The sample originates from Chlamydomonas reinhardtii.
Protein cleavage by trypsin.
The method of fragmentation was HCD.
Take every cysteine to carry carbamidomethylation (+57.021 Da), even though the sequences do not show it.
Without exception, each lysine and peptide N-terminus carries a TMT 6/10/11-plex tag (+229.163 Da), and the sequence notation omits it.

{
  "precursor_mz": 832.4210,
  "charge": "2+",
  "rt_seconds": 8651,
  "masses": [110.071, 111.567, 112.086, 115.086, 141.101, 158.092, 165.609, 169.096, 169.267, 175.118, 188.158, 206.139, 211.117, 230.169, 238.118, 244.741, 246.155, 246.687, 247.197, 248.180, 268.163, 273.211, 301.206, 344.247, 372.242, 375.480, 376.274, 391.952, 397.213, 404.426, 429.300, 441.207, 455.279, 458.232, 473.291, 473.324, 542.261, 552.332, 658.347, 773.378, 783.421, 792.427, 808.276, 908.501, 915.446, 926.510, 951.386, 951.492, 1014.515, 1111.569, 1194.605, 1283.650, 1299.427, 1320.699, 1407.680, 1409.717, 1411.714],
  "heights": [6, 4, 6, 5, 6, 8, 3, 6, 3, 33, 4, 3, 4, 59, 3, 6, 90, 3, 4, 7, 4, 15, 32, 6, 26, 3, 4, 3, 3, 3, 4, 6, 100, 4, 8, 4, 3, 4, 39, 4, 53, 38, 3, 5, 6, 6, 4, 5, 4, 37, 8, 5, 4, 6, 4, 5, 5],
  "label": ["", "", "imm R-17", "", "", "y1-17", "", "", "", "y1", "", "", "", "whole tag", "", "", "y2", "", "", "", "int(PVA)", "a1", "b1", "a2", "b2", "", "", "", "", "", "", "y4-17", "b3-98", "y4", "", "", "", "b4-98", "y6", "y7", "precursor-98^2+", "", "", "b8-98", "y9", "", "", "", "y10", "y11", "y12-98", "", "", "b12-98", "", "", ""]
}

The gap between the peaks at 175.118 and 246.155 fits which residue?
Observed difference: 71.037. Matching residue: alanine (A). Residue mass: 71.037.

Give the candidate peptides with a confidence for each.
AAT(+79.97)PVAADISPDAR (99%)

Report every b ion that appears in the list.
b1 and b2.

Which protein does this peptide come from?
non-specific serine/threonine protein kinase (CHLRE_01g001800v5, A0A2K3E4Q7), residues 705 to 718.

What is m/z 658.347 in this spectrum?
m/z: 658.347 | Ion: y6 | Description: the last 6 residues (ISPDAR), charge 1+